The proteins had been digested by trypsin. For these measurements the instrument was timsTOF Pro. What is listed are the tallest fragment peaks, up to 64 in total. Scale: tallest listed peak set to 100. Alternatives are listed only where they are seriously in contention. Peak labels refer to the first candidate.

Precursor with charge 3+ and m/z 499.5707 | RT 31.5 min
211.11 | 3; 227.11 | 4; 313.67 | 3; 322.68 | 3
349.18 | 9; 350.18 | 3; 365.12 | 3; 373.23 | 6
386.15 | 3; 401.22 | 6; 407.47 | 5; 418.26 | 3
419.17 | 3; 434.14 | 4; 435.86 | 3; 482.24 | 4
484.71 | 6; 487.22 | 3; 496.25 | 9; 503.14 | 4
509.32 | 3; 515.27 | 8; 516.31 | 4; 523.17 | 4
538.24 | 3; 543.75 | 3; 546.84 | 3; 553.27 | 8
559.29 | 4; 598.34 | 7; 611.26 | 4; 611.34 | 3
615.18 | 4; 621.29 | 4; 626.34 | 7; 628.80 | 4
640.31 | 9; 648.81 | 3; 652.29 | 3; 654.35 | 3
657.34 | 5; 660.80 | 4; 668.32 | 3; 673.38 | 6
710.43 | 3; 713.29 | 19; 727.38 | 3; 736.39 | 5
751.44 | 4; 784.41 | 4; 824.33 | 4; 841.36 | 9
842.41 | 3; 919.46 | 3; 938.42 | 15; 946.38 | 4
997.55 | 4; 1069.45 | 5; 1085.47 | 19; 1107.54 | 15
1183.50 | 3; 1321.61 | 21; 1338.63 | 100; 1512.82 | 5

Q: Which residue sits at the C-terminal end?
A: The residue is arginine (R).

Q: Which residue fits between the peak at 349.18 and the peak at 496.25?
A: A residue mass of 147.07, that of phenylalanine (F), matches the observed gap of 147.07.

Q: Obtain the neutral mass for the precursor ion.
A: Mass (neutral) 1495.690 Da, computed as (m/z − 1.00728) × 3.

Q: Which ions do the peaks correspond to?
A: 1338.63 y(11); 1321.61 y(11)-NH3; 713.29 y(6); 1085.47 y(9); 938.42 y(8); 496.25 y(4); 349.18 y(3); 841.36 y(7); 553.27 y(5); 626.34 PRFPQ internal; 784.41 b(7); 824.33 y(7)-NH3; 660.80 y(11)-H2O(2+); 621.29 y(10)(2+); 559.29 b(5); 365.12 C[+57.0215]GF internal; 386.15 PQC[+57.0215] internal

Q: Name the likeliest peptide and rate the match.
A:
1. GTPRFPQC[+57.0215]GFSSR (prob. 0.99)

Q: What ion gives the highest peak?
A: m/z 1338.63: y(11), the last 11 residues (PRFPQCGFSSR), charge 1+.